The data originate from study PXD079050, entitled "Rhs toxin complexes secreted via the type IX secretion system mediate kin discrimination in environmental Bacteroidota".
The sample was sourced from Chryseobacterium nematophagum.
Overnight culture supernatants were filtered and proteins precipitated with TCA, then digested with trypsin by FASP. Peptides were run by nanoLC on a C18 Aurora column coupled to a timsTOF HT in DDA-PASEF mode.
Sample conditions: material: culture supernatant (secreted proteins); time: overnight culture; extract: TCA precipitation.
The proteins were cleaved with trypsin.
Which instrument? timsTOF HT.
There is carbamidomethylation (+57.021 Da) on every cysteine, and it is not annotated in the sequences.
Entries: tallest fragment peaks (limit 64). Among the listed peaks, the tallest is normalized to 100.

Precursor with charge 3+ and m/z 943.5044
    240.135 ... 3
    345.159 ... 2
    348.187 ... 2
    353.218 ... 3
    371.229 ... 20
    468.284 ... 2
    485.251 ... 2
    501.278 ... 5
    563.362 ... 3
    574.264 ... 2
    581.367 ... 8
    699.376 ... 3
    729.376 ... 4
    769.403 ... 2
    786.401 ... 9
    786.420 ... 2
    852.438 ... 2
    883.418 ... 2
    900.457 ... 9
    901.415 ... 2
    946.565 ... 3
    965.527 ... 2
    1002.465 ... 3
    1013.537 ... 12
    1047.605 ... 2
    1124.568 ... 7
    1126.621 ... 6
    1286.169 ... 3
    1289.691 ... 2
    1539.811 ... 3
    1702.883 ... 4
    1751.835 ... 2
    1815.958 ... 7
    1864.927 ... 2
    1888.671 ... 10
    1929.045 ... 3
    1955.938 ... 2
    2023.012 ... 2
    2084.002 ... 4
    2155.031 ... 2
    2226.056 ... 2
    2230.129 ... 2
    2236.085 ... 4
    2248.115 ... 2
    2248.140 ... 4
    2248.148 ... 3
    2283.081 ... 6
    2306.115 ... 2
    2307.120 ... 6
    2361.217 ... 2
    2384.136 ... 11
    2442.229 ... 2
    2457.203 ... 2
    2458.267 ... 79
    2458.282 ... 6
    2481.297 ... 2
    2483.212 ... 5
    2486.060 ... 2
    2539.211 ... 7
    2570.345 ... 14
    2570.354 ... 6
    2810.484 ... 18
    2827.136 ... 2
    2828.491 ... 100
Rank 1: EKIPLPQFQSLEEYIINSTIHSNK (very high)
Modified residues: none
Molecular formula: C128H202N32O40
Intensity explained: 66%
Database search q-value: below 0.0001
Organism: Chryseobacterium nematophagum
Order taken from the database: E1-K2, P6-Q7, F8-E13, T19-I20, S22-K24
Fragment annotation:
- precursor, 2828.49
- y21, 2458.27
- b3, 371.23
- y9, 1013.54
- y7, 786.40
- y8, 900.46
- b5, 581.37
- y19^2, 1124.57
- b15, 1815.96
- y10, 1126.62
- b14, 1702.88
- b13, 1539.81
- b3-18, 353.22
- b2-18, 240.14
- y6, 699.38
- b16, 1929.05
- b5-18, 563.36
- y22^2, 1286.17
- y3, 348.19
- b21, 2481.30
- b4, 468.28
- y11, 1289.69
- y19-18, 2230.13
- y20, 2361.22
- y19, 2248.12
- y4, 485.25
- y8-17, 883.42
- y17, 2023.01
Probable second peptide in the scan: KVDENGNPIRNENGDVILEEAYSVATGTVLTINTK, charge 4, m/z 944.24; its peaks: y9 946.57, y10 1047.61, b16 1751.84, b17 1864.93, b20 2236.09, b21 2307.12